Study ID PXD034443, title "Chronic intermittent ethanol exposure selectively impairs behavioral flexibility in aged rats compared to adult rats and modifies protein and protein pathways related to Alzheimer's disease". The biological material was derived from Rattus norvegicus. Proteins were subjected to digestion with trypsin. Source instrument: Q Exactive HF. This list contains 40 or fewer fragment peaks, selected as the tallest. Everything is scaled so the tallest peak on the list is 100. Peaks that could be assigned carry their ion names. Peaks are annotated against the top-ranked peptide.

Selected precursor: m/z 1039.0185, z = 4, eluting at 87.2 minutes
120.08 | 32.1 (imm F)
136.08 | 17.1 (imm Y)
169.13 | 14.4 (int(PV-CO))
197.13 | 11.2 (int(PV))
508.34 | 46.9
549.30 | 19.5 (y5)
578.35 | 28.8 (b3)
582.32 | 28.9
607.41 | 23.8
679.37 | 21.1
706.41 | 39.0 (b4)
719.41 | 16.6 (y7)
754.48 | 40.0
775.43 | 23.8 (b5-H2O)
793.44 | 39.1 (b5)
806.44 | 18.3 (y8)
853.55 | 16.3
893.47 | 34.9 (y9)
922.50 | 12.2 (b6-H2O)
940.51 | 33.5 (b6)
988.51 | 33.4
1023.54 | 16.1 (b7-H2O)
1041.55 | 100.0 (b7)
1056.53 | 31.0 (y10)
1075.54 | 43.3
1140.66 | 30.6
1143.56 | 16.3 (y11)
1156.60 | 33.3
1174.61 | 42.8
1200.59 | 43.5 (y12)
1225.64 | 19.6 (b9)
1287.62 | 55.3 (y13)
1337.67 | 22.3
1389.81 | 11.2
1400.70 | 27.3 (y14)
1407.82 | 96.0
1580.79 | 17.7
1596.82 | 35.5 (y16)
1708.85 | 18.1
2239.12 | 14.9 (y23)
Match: [TMTpro]-SSVQSFTPSPVEYNSPGLSSNSPVLSGSYSSGISSLSR (90%)
Molecular formula: C173[13C]7H283N45[15N]2O65
Bond coverage: 17 of 37
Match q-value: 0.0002
From protein: Dedicator of cytokinesis protein 4 (Dock4, A0A8I5ZNR8)
Location: 1828-1865
Protein's organism: Rattus norvegicus
Neutral mass: 4152.045 Da
Stretches of unproven order: S1-V3, P8-S9, P10-S15, P16-S22, P23-V24, G32-I33, S34-R38
Likely interfering peptide: [TMTpro]-YGGPPPDSVYSGVQPGIGTEVFVGK[TMTpro] (3+), giving y2 508.34, b3 582.32, y3 607.41, b4 679.37, y4 754.48, y5 853.55, b7 988.51, b8 1075.54, y8 1140.66, b9 1174.61, b10 1337.67, y11 1407.82, b13 1580.79, b14 1708.85